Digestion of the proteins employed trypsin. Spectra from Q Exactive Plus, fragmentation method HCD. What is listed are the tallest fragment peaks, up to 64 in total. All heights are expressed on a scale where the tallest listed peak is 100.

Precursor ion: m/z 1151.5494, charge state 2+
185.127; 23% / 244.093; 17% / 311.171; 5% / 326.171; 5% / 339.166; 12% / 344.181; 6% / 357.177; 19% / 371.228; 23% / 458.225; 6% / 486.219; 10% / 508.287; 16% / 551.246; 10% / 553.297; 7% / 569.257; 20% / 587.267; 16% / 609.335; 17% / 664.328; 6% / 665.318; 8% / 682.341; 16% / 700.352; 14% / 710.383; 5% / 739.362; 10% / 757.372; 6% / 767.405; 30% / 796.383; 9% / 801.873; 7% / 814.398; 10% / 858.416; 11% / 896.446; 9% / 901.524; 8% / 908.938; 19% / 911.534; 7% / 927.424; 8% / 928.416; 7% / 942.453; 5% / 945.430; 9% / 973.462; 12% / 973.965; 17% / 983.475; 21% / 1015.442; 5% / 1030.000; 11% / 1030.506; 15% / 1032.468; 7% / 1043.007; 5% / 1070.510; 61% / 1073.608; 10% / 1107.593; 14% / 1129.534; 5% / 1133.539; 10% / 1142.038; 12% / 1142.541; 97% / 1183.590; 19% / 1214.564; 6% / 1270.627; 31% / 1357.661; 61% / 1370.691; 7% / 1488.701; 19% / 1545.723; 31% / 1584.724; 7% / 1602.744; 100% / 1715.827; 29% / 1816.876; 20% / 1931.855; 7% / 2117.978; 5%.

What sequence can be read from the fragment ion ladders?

The neutral mass calculated from the precursor m/z 1151.5494 and charge 2+ is 2301.084 Da.

Beginning at water plus a proton (19.018), read the y ions from the C-terminus:
y1 185.127: +166.109 = R(+10.01)
y3 371.228: +186.101 = a gap that may be S + V (this step gives no order)
y4 508.287: +137.059 = H
y5 609.335: +101.048 = T
y6 710.383: +101.048 = T
y7 767.405: +57.022 = G
y8 896.446: +129.041 = E
y9 983.475: +87.029 = S
y10 1070.510: +87.035 = S
y11 1183.590: +113.080 = L/I
y12 1270.627: +87.037 = S
y13 1357.661: +87.034 = S
y14 1488.701: +131.040 = M
y15 1545.723: +57.022 = G
y16 1602.744: +57.021 = G
y17 1715.827: +113.083 = L/I
y18 1816.876: +101.049 = T
Subtract the last y ion from the whole peptide (MH+): 485.22 = residues left unassigned

b series read N-terminus first; origin at a proton (1.007):
b2 244.093: +243.086 = a gap that may be D + Q, or E + N, or G + W (this step gives no order)
b3 357.177: +113.084 = L/I
b4 486.219: +129.042 = E
b5 587.267: +101.048 = T
b6 700.352: +113.085 = L/I
b7 757.372: +57.020 = G
b8 814.398: +57.026 = G
b9 945.430: +131.032 = M
b10 1032.468: +87.038 = S
b 1931.855: +899.387 = residues left unassigned
Subtracting water and the last b ion from MH+: 352.23 = residues left unassigned

These steps get as far as <gap 243.086>LETLGGMSSLSSEGTTH<gap 186.101>R[+10.0083], leaving the gaps open. L is written for L/I.

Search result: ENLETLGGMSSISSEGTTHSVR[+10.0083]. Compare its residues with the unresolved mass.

The gap of 243.086 is EN, calculated 243.086.
The gap of 186.101 is SV, calculated 186.100.
Calculated mass 2301.078 Da; observed 2301.084 Da.

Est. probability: 99%
Peaks accounted for: 1602.74 -> y16, 1142.54 -> p-H2O^2+, 1070.51 -> y10, 1357.66 -> y13, 1270.63 -> y12, 1545.72 -> y15, 767.41 -> y7, 1715.83 -> y17, 185.13 -> y1, 371.23 -> y3, 983.48 -> y9, 569.26 -> b5-H2O, 1816.88 -> y18, 908.94 -> y18^2+, 1183.59 -> y11, 1488.70 -> y14, 357.18 -> b3, 973.97 -> y19^2+ isotope, 244.09 -> b2, 609.34 -> y5, 587.27 -> b5, 508.29 -> y4, 682.34 -> b6-H2O, 1030.51 -> y20^2+ isotope, 700.35 -> b6, 973.46 -> y19^2+, 339.17 -> b3-H2O, 858.42 -> y17^2+, 1030.00 -> y20^2+, 814.40 -> b8, 486.22 -> b4, 739.36 -> b7-H2O, 896.45 -> y8, 796.38 -> b8-H2O, 945.43 -> b9, 927.42 -> b9-H2O, 1584.72 -> y16-H2O, 1931.86 -> b19, 801.87 -> y16^2+, 1032.47 -> b10, 928.42 -> b9-NH3, 757.37 -> b7, 344.18 -> internal LET, 1214.56 -> b12-H2O, 458.23 -> a4, 710.38 -> y6, 2117.98 -> b21, 1015.44 -> b10-NH3, 326.17 -> internal LET-H2O